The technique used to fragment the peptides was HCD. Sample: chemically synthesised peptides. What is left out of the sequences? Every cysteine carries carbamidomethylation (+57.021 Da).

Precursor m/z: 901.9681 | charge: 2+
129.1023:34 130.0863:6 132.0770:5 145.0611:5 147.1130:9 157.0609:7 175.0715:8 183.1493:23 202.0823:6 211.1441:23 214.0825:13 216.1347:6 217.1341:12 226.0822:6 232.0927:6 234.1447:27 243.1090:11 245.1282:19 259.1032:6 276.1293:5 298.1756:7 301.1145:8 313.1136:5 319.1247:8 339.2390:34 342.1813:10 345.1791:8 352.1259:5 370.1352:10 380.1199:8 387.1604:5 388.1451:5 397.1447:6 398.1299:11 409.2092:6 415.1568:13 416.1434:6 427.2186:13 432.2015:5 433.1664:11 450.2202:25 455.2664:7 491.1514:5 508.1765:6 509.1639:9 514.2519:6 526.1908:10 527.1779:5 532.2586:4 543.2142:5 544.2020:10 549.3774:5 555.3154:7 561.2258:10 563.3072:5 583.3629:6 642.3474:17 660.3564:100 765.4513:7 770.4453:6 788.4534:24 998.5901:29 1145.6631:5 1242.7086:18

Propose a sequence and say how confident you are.
SSGSNQPFPIKPLSESK
Certainty: near certain

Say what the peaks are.
129.10: y_1-18, 130.09: y_1-17, 145.06: int SG, 147.11: y_1, 157.06: b_2-18, 175.07: b_2, 183.15: int PI-28, 202.08: int SN, 211.14: int PI, 214.08: b_3-18, 216.13: y_2-18, 217.13: int PF-28, 232.09: b_3, 234.14: y_2, 243.11: int NQ, 245.13: int PF, 259.10: int GSN, 298.18: int PLS, 301.11: b_4-18, 319.12: b_4, 339.24: int PIK, 342.18: int PFP, 345.18: y_3-18, 387.16: int GSNQ, 415.16: b_5-18, 416.14: b_5-17, 427.22: int PLSE, 433.17: b_5, 450.22: y_4, 455.27: int PFPI, 514.25: int PLSES, 543.21: b_6-18, 544.20: b_6-17, 549.38: int PIKPL, 561.23: b_6, 563.31: y_5, 583.36: int PFPIK, 642.35: y_6-18, 660.36: y_6, 770.45: y_7-18, 788.45: y_7, 998.59: y_9, 1145.66: y_10, 1242.71: y_11

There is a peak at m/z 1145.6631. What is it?
What appears at m/z 1145.6631 is y_10, namely the last 10 residues (FPIKPLSESK), charge 1+.